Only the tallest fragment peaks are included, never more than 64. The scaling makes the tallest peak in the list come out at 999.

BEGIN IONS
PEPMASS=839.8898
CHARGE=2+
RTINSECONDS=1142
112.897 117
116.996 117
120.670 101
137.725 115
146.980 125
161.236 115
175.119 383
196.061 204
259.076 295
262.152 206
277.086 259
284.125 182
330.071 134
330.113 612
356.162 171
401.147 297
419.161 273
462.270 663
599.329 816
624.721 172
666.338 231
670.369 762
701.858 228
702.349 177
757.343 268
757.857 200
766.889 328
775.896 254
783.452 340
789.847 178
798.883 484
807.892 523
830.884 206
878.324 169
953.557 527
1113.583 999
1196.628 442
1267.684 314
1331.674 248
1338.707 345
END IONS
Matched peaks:
m/z 175.12: y1 +R
m/z 262.15: y2 +S
m/z 462.27: y4 +SL
m/z 599.33: y5 +H
m/z 670.37: y6 +A
m/z 783.45: y7 +L
m/z 953.56: y9 +LG
m/z 1113.58: y10 +C[+57.0215]
m/z 1331.67: y12 +AM[+15.9949]
m/z 666.34: y12 2+
m/z 701.86: y13 2+ +A
m/z 277.09: b2 +EM[+15.9949]
m/z 419.16: b4 +AA
m/z 1196.63: y11-CH4SO
m/z 1338.71: y13-CH4SO
m/z 259.08: b2-H2O
m/z 284.13: b3-CH4SO
m/z 330.11: b3-H2O
m/z 401.15: b4-H2O
m/z 878.32: b8-H2O
m/z 807.89: parent-CH4SO 2+
m/z 830.88: parent-H2O 2+
First choice: EM[+15.9949]AAM[+15.9949]C[+57.0215]LGLAHSLSR
Confidence in the match: confident
Runners-up: none
Mods: oxidation on M2, oxidation on M5 and carbamidomethylation on C6
Formula: C67H115N21O23S3
Mass error: +0.8 ppm
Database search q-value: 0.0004
From protein: Nucleolar protein 58 (NOP58, Q9Y2X3)
Location: 134-148
Species: Homo sapiens

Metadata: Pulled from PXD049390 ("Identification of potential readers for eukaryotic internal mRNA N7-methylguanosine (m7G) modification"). In terms of species, the sample is from Homo sapiens. Sample conditions: strain: HepG2; material: cell lysate; extract: biotinylated RNA probe streptavidin pull-down; fraction: gel band 04. The digesting enzyme was trypsin. Tandem mass spectra were obtained on Orbitrap Fusion Lumos.